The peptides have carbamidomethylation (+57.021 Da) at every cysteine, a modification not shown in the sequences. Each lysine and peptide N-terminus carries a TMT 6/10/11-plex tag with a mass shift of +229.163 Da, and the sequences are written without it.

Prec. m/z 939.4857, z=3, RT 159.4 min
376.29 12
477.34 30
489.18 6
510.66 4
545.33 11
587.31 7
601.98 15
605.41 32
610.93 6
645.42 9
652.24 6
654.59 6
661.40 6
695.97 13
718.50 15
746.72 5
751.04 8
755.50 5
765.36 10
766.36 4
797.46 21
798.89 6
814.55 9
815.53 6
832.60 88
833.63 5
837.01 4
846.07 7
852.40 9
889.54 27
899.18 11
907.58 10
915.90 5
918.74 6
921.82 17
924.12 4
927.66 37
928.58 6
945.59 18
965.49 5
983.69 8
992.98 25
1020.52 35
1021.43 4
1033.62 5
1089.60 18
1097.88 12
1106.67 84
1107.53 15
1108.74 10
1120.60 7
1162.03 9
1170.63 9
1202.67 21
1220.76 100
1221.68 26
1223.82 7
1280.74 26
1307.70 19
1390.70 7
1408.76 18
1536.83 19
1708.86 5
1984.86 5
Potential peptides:
#1 NSTEDIMSLSTQGDYINLQTK (prob. 99%)
Chemical formula: C114[13C]8H200N28[15N]2O43S; Theoretical neutral mass: 2815.4315 Da; Mass error: +1.3 ppm; Cleavages seen: 14 of 20; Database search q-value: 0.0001; Organism: Homo sapiens; Stretches of unproven order: N1-E4, D5-I6, S8-L9, T11-Q12
Explained peaks: {"y1": 376.29, "y2": 477.34, "y3-H2O": 587.31, "y3": 605.41, "b9^2+": 610.93, "b10-H2O^2+": 645.42, "b10^2+": 654.59, "b4": 661.40, "b11-H2O^2+ or y10-H2O^2+": 695.97, "y4": 718.50, "y11^2+": 755.50, "b13^2+": 797.46, "y12^2+": 798.89, "y5-H2O": 814.55, "y5": 832.60, "y5 M+1": 833.63, "b14-H2O^2+": 846.07, "b6": 889.54, "y14^2+": 899.18, "b15-H2O^2+ or y6-H2O": 927.66, "y6": 945.59, "b16^2+": 992.98, "b7": 1020.52, "b7 M+1": 1021.43, "b8-H2O": 1089.60, "b18^2+": 1106.67, "b19^2+": 1170.63, "b9-H2O": 1202.67, "b9": 1220.76, "b9 M+1": 1221.68, "y8": 1223.82, "y9": 1280.74, "b10": 1307.70, "y10 or b11": 1408.76, "b12": 1536.83, "b14": 1708.86, "b16": 1984.86}

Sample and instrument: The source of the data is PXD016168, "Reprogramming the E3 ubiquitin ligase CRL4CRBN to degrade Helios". The sample was prepared from Homo sapiens. enzyme=trypsin. The instrument was Orbitrap Fusion Lumos, and the fragmentation method was CID. Fragment tolerance: 0.5 m/z.